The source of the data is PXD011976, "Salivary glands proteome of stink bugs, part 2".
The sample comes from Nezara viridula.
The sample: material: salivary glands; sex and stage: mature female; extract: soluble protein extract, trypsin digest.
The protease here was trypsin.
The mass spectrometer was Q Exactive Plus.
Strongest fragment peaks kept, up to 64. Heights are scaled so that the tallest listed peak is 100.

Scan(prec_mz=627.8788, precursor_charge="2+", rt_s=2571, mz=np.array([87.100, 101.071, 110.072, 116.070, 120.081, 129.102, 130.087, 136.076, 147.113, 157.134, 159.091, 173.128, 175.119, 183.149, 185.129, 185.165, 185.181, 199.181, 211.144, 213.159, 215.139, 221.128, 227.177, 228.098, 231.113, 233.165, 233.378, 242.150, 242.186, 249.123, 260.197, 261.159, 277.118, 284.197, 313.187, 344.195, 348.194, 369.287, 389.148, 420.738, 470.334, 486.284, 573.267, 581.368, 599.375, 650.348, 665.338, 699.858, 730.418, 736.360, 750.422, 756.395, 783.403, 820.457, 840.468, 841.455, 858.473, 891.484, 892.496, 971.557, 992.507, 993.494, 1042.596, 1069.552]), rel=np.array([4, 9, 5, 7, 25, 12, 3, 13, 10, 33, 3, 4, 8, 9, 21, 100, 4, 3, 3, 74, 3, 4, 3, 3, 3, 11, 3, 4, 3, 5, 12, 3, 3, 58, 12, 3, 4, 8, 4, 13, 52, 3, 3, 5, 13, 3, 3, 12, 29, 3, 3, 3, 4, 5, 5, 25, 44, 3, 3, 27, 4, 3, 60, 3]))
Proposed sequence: VIAIQMEPILK
Conf.: very strong
Modifications: none; Elemental formula: C58H103N13O15S; Precursor error: +1.0 ppm; Matched intensity: 78%; Cleavages seen: 8 of 10; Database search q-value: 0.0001; Protein match: N-alpha-acetyltransferase 15, NatA auxiliary subunit (NEZAVI_LOCUS4837, A0A9P0EHR5); Position in protein: 736-746; Measured neutral mass: 1253.743 Da
Peak annotations: a2+ = 185.165; b2+ = 213.159; y9+ = 1042.596; b3+ = 284.197; y4+ = 470.334; y7+ = 858.473; int. IA-CO = 157.134; y6+ = 730.418; y8+ = 971.557; y7-NH3+ = 841.455; int. IA = 185.129; y5+ = 599.375; y7-H2O++ = 420.738; int. AIQ = 313.187; y1-H2O+ = 129.102; y2+ = 260.197; y1+ = 147.113; Q immonium = 101.071; int. PI-CO = 183.149; y5-H2O+ = 581.368; y7-H2O+ = 840.468; int. QME = 389.148; int. IQ = 242.150; int. IL-CO = 199.181; int. IL = 227.177; y8++ = 486.284; int. PI = 211.144; y2-H2O+ = 242.186; y1-NH3+ = 130.087